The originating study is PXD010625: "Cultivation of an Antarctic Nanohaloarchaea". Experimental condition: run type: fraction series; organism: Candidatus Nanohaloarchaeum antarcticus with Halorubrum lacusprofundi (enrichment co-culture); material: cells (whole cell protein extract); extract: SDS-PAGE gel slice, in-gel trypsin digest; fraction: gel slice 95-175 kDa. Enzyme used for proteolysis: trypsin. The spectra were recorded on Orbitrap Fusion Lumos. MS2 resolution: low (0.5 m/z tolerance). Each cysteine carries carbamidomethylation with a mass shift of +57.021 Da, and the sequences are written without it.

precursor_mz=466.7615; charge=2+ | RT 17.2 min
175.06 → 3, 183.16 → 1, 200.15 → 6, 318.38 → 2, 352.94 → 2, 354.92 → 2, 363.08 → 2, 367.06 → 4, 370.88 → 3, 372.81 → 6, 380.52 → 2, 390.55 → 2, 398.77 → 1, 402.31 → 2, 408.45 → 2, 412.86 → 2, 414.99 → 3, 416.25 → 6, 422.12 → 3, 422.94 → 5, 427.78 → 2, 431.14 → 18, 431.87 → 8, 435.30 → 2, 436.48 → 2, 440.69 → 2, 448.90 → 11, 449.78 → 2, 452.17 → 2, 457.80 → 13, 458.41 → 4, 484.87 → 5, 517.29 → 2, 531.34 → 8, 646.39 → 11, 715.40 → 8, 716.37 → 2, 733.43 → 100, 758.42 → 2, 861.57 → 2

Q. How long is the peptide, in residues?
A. Residue count: 8.

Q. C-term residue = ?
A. R (arginine).

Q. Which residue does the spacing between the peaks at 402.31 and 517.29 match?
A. They sit 114.98 apart, and that matches aspartate (D) (residue mass 115.03).

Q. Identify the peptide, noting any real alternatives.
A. {"AKSDDLKR": "very high"}

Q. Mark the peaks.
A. 175.06 is y1; 183.16 is b2-NH3; 200.15 is b2; 402.31 is b4; 416.25 is y3; 431.14 is y7++; 457.80 is prec-H2O++; 517.29 is b5; 531.34 is y4; 646.39 is y5; 715.40 is y6-H2O; 733.43 is y6; 758.42 is b7